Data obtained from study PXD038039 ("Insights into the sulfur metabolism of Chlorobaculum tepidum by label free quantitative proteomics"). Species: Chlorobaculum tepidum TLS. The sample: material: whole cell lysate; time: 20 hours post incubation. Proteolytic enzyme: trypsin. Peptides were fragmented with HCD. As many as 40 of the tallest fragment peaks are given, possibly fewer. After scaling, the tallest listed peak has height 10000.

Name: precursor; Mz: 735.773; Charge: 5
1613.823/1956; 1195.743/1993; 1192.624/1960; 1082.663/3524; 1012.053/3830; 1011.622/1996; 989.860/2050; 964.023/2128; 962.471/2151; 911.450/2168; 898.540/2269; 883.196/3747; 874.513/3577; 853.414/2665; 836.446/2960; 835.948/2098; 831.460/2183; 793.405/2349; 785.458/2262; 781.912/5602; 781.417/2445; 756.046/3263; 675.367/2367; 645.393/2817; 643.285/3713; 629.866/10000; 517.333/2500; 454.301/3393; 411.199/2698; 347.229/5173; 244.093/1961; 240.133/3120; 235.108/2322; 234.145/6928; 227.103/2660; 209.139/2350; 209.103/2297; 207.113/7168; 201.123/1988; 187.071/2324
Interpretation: FSSSVHVDGLLYREDIQGSIAHATM(+15.99)LGEQGIISK, probability 90%
Theoretical neutral mass: 3673.8410 Da | Intensity explained: 32% | Backbone bonds with an ion: 9 of 33 | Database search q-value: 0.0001 | Precursor neutral mass: 3673.829 Da
Peak assignments: a2 207.113 | y2 234.145 | b2 235.108 | y3 347.229 | SSVH internal 411.199 | y5 517.333 | y6 645.393 | y8 831.460 | y16^2 836.446 | b15^2 853.414 | y11 1192.624